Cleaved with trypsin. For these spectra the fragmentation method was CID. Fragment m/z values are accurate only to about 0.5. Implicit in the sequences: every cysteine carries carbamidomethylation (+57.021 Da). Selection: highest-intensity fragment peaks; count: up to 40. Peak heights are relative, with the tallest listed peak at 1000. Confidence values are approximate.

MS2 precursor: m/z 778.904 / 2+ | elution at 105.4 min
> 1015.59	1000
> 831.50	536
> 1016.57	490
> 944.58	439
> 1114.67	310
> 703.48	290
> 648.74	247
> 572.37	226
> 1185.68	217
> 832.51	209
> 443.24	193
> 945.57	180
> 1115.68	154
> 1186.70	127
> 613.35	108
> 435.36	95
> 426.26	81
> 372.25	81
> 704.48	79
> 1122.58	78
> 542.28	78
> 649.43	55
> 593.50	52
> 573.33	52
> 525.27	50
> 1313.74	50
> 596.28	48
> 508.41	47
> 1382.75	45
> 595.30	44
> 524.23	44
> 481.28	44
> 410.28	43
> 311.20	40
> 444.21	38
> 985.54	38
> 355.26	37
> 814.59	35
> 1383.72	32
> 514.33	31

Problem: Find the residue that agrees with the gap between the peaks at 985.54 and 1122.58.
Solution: Between the peaks lies a gap of 137.04, matching histidine (H), for which the residue mass is 137.06.

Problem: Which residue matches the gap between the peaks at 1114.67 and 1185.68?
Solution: The match is alanine (A): gap 71.01, residue mass 71.04.

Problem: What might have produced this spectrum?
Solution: DQQAVAIQMHFLR
How sure: 0.99
Other candidates: none found

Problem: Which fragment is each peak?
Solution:
b3-NH3 355.26
b3 372.25
b4-NH3 426.26
y3 435.36
b4 443.24
b4 iso1 444.21
y8²⁺ 508.41
a5 514.33
b5-H2O 524.23
b5-NH3 525.27
b5 542.28
y4 572.37
y4 iso1 573.33
y10²⁺ 593.50
b6-H2O 595.30
b6-NH3 596.28
b6 613.35
y5 703.48
y5 iso1 704.48
y6-NH3 814.59
y6 831.50
y6 iso1 832.51
y7 944.58
y7 iso1 945.57
b9 985.54
y8 1015.59
y8 iso1 1016.57
y9 1114.67
y9 iso1 1115.68
b10 1122.58
y10 1185.68
y10 iso1 1186.70
y11 1313.74
b12 1382.75
b12 iso1 1383.72